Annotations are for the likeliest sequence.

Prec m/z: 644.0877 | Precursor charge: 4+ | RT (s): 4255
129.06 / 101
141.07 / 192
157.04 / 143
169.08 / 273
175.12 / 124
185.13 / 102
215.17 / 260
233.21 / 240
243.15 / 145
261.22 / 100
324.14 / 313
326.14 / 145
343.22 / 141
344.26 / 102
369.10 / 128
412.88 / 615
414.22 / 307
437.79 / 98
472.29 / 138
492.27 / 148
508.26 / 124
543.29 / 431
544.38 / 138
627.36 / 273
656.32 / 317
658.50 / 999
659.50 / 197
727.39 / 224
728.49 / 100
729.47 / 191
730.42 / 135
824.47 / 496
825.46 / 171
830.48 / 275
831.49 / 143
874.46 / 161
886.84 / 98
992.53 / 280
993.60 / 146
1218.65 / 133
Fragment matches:
157.04	y1-H2O
175.12	y1
233.21	a2
243.15	b2-H2O
261.22	b2
326.14	y3-NH3
343.22	y3
412.88	y8++
414.22	y4
437.79	b9++
543.29	y5
544.38	y5 isotope
656.32	y6
658.50	y13++
727.39	y7
728.49	y7 isotope
824.47	y8
825.46	y8 isotope
874.46	b9
992.53	y10
993.60	y10 isotope
1218.65	y12
Sequence: LFGTSPAAEVTPSPPEPAPALEAPAR
Assignment confidence: 90%
Molecular formula: C116H181N29O37
Theoretical neutral mass: 2572.3173 Da
Precursor error: +1.7 ppm
Share of listed intensity explained: 64%
Bond coverage: 12 of 25
From protein: Rab-like protein 6 (Rabl6, Q5U3K5)
Position in protein: 373-398

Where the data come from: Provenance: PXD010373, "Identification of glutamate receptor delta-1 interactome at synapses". The sample derives from Mus musculus. Recorded for this sample: strain: Swiss; material: brain synaptic membrane fraction; time: postnatal day 15; extract: immunoprecipitation, on-bead tryptic digest. Protein cleavage by trypsin. Instrument: Orbitrap Fusion Lumos; fragmentation: HCD. Fragment m/z values are accurate only to about 0.5.